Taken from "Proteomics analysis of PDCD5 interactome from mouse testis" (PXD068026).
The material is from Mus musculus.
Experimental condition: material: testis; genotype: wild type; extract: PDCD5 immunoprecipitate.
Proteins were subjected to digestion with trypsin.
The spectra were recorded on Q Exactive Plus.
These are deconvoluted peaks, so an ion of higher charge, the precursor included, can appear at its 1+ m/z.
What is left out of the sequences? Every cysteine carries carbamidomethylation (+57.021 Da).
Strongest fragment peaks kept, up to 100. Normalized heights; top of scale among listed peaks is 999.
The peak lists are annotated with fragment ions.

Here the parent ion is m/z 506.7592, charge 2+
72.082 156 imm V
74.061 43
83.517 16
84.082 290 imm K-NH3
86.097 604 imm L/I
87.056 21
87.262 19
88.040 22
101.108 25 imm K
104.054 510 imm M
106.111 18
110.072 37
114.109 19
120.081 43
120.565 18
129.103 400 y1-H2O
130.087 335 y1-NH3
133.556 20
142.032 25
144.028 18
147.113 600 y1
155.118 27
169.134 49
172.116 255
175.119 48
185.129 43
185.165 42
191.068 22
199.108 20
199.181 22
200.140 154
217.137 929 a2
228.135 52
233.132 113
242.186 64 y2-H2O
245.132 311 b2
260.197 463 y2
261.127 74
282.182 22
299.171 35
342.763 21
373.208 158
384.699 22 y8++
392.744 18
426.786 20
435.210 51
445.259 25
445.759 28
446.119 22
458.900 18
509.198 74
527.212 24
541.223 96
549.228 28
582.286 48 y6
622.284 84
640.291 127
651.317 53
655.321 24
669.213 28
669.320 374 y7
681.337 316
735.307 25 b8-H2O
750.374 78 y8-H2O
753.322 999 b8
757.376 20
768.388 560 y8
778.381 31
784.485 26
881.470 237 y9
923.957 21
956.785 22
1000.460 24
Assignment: MLVSGAGDIK plus a sodium ion in place of a proton (+21.982 Da), site not determined, strong, 90%